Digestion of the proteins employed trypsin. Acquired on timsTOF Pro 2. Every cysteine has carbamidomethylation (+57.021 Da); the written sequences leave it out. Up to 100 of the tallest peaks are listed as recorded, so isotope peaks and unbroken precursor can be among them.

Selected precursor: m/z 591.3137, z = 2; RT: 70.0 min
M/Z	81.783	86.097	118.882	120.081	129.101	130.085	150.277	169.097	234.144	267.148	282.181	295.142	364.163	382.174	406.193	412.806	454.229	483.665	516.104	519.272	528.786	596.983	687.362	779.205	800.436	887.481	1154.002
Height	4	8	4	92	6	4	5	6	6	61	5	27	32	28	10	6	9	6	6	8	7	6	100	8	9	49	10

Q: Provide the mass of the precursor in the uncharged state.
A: A neutral mass of 1180.613 Da follows from (m/z − 1.00728) × 2.

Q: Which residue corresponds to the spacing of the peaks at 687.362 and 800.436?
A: Subtraction gives 113.074, which matches the residue mass of leucine or isoleucine (L/I) (113.084).

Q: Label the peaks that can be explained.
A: 234.144 y2 +SK, 406.193 y4 +GD, 519.272 y5 +L, 687.362 y7 +PA, 800.436 y8 +L, 887.481 y9 +S, 295.142 b2 +FF, 382.174 b3 +S, 129.101 y1-H2O, 130.085 y1-NH3, 364.163 b3-H2O, 267.148 a2, 169.097 int(PA), 282.181 int(LPA), 454.229 int(PALGD), 86.097 Imm-L/I, 120.081 Imm-F

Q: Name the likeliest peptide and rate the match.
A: FFSLPALGDSK (high)

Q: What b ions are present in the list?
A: b2 and b3.

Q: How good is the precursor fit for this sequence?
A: A theoretical m/z of 591.3137 puts the error at 0.0 ppm.

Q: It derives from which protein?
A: Aconitate hydratase (GSPATT00018656001, A0DN34), residues 33 to 43 (not unique: other genes encoding it, 1).